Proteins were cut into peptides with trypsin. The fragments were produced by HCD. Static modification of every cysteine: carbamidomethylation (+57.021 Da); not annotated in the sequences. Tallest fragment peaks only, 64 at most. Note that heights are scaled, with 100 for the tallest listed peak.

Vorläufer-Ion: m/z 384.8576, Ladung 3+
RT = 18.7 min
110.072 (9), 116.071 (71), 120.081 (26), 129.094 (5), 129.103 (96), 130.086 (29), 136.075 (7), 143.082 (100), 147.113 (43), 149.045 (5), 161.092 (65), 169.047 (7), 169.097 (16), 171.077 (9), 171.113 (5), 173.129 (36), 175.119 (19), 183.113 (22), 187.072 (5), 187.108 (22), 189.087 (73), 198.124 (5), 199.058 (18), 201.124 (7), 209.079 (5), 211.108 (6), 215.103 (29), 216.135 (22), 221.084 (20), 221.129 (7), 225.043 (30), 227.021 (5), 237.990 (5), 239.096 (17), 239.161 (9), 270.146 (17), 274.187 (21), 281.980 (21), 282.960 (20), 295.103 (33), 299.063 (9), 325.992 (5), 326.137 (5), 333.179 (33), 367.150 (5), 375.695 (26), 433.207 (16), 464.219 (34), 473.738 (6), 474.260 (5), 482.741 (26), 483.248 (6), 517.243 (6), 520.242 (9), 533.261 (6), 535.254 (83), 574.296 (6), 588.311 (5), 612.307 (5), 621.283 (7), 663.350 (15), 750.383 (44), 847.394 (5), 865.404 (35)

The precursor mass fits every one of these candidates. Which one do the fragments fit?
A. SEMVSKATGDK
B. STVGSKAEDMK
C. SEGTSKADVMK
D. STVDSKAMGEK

Best fit: D
Matched b and y ions by option: 2 for A, 6 for B, 2 for C and 12 for D.

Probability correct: 99%
Annotated peaks: 147.11 is y1 +K, 333.18 is y3 +GE, 464.22 is y4 +M, 535.25 is y5 +A, 663.35 is y6 +K, 750.38 is y7 +S, 375.70 is y7²⁺, 865.40 is y8 +D, 433.21 is y8²⁺, 482.74 is y9²⁺ +V, 533.26 is y10²⁺ +T, 189.09 is b2 +ST, 129.10 is y1-H2O, 130.09 is y1-NH3, 517.24 is y5-H2O, 847.39 is y8-H2O, 473.74 is y9-H2O²⁺, 171.08 is b2-H2O, 270.15 is b3-H2O, 161.09 is a2, 173.13 is int TV-CO, 183.11 is int TV-H2O, 187.07 is int GE, 187.11 is int VD-CO, 198.12 is int SK-H2O, 201.12 is int TV, 215.10 is int VD, 216.14 is int SK